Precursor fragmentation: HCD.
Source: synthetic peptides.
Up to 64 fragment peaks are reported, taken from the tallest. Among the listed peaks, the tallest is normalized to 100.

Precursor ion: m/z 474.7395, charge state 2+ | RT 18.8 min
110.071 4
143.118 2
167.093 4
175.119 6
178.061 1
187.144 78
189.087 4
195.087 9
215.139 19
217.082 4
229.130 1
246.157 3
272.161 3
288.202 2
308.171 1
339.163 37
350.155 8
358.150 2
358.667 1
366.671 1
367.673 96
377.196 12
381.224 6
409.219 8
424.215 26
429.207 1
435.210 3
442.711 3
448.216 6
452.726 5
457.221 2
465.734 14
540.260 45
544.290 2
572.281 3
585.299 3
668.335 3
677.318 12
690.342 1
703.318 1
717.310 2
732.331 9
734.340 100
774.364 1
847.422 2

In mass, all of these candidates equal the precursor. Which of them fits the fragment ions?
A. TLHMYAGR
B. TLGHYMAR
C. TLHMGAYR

B, i.e. TLGHYMAR. How many b and y ions match? 7 for A, 16 for B and 9 for C.

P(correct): 0.99
Annotation: immonium H 110.071, int(GH-CO) 167.093, y1 175.119, a2 187.144, int(GH) 195.087, b2 215.139, y2-NH3 229.130, y2 246.157, b3 272.161, int(LGH) 308.171, y5(2+) 339.163, int(GHY) 358.150, y6(2+) 367.673, y3 377.196, a4 381.224, b4 409.219, y7(2+) 424.215, p-H2O(2+) 465.734, y4 540.260, a5 544.290, b5 572.281, y5 677.318, b6 703.318, y6-NH3 717.310, y6 734.340, b7 774.364, y7 847.422